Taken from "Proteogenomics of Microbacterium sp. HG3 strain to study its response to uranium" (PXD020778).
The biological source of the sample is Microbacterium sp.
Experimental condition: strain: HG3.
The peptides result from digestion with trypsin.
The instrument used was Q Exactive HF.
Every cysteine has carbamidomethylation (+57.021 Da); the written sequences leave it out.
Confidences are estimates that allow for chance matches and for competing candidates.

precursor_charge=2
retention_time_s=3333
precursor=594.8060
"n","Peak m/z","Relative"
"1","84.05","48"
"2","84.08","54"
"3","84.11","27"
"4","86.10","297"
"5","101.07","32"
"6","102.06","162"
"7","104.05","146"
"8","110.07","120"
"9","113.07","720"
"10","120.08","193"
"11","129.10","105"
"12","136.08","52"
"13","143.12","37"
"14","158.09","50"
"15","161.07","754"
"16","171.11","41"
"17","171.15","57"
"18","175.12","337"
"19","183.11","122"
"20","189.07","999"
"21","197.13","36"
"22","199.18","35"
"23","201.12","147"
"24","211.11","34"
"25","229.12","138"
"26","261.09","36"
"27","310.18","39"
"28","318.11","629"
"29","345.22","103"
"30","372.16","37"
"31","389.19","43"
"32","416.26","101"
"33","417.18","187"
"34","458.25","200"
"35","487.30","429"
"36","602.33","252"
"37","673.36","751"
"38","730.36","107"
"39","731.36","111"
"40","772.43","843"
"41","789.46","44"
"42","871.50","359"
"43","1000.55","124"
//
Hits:
  GMEVVADAAGLR - confident
Formula: C49H85N15O17S | Matched intensity: 77% | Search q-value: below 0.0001
Peak annotations: 189.07: b2 | 772.43: y8 | 161.07: a2 | 673.36: y7 | 318.11: b3 | 487.30: y5 | 871.50: y9 | 175.12: y1 | 86.10: imm L/I | 602.33: y6 | 417.18: b4 | 102.06: imm E | 201.12: internal-EV-CO | 104.05: imm M | 229.12: internal-EV | 1000.55: y10 | 345.22: y3 | 416.26: y4 | 158.09: y1-NH3 | 84.05: imm E-H2O | 389.19: a4 | 171.11: internal-VA | 143.12: internal-VA-CO | 261.09: internal-ME